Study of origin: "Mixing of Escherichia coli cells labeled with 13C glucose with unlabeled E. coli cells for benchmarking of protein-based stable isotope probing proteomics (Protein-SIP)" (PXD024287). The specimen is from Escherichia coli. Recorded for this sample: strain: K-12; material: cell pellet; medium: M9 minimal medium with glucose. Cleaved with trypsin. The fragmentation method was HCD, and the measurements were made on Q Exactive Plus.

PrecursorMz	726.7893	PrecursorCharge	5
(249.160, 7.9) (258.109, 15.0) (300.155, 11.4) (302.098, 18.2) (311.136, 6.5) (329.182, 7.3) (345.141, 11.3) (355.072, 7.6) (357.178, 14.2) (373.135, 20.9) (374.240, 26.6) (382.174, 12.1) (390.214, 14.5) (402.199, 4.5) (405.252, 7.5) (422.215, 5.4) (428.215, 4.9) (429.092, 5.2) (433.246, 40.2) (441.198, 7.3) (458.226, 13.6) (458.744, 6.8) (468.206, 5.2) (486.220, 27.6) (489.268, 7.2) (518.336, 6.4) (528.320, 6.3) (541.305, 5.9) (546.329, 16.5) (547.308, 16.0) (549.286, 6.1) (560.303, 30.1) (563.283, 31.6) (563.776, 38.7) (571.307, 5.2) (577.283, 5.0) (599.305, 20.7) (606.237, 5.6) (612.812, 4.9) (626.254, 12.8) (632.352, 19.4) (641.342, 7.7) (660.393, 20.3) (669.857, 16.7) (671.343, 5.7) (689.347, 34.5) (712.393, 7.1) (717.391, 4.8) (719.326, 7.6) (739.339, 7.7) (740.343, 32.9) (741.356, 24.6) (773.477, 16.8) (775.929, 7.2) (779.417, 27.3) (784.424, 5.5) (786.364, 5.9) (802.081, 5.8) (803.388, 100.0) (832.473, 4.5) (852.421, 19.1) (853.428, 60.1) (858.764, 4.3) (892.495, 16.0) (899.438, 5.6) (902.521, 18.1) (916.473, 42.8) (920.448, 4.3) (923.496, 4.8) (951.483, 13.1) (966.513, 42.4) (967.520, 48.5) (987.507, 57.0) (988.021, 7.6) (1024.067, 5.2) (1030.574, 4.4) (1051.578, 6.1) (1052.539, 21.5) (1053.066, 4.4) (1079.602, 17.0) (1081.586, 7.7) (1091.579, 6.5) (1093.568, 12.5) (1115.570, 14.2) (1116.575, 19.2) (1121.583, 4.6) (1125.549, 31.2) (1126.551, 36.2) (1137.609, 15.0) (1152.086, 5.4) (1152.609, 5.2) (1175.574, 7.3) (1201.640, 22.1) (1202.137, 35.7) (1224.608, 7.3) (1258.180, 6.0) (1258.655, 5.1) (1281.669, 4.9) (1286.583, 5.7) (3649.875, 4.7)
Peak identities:
mz,ion
374.240,y_4+
489.268,y_5+
560.303,y_6+
689.347,y_7+
803.388,y_8+
402.199,y_8++
916.473,y_9+
458.744,y_9++
987.507,y_10+
1115.570,y_11+
357.178,b_4+
428.215,b_5+
541.305,b_6+
784.424,b_8+
1281.669,b_13+
641.342,b_13++
669.857,b_14++
775.929,b_16++
832.473,b_17++
1051.578,b_21++
1137.609,b_23++
1201.640,b_24++
1258.180,b_25++
671.343,y_7-H2O+
786.364,y_8-NH3+
899.438,y_9-NH3+
549.286,y_11-H2O++
717.391,b_15-H2O++
329.182,a_4+
258.109,internal-AGE
373.135,internal-EADG
1116.575,y_11+ iso1
1202.137,b_24++ iso1
First choice: VAGEALSRPVVSDGLVLIHTSN(deam)GQLQALNEADGAVK - 95%
Mods: deamidation on N22; Calculated monoisotopic mass: 3628.9061 Da; Precursor error: +1.1 ppm; Matched intensity: 37%; Backbone bonds with an ion: 19 of 35; From protein: Outer membrane protein assembly factor BamB (bamB, P77774)